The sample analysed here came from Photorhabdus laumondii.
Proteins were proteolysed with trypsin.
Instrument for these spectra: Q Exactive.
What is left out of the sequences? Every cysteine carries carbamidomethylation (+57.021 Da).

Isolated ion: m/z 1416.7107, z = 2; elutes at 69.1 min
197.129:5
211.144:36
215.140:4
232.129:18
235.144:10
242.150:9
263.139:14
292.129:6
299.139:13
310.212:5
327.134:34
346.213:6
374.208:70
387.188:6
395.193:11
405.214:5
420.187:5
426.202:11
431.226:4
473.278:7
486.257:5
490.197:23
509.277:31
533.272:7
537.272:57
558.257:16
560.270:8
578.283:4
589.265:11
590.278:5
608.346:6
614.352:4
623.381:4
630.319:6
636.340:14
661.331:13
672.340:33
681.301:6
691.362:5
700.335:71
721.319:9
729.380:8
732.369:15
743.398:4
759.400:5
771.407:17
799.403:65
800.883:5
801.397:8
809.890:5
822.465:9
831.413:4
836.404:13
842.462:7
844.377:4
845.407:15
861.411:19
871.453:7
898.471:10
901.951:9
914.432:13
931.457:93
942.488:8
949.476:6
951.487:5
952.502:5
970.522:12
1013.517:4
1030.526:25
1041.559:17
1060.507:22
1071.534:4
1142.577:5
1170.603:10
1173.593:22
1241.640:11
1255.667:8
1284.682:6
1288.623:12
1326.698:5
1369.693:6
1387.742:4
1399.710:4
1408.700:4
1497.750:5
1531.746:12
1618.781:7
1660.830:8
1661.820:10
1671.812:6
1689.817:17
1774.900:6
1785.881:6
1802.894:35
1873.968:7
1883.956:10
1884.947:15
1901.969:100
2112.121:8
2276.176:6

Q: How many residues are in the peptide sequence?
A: Residue count: 25.

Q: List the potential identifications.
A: AAVYQQAEAQLDKDSAIVPLYYYVN
ID confidence: 0.99
Next best: none in contention

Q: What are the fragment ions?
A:
232.13,y2
395.19,y3
558.26,y4
721.32,y5
931.46,y7
1030.53,y8
242.15,b3
405.21,b4
533.27,b5
661.33,b6
732.37,b7
861.41,b8
1060.51,b10
1173.59,b11
1288.62,b12
1531.75,b14
1618.78,b15
809.89,b15^2+
1689.82,b16
845.41,b16^2+
1802.89,b17
901.95,b17^2+
1901.97,b18
951.49,b18^2+
914.43,b9-H2O
800.88,b15-H2O^2+
1671.81,b16-H2O
836.40,b16-H2O^2+
1785.88,b17-NH3
1883.96,b18-H2O
1884.95,b18-NH3
942.49,b18-H2O^2+
1661.82,a16
1774.90,a17
1873.97,a18
197.13,int VP
211.14,int PL
235.14,int VY-CO
263.14,int VY
292.13,int YQ
299.14,int YY-CO
310.21,int IVP
327.13,int YY
374.21,int PLY
387.19,int DSAI
420.19,int YQQ
426.20,int YYV
473.28,int VPLY
490.20,int YYY
537.27,int PLYY
589.27,int YYYV
700.34,int PLYYY
799.40,int PLYYYV
590.28,int YYYV iso1
801.40,b15-H2O^2+ iso1

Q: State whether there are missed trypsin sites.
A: 1 skipped, after K13.

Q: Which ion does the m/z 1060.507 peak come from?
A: m/z 1060.507 corresponds to b10, i.e. the first 10 residues (AAVYQQAEAQ), charge 1+.

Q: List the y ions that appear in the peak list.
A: y2, y3, y4, y5, y7 and y8.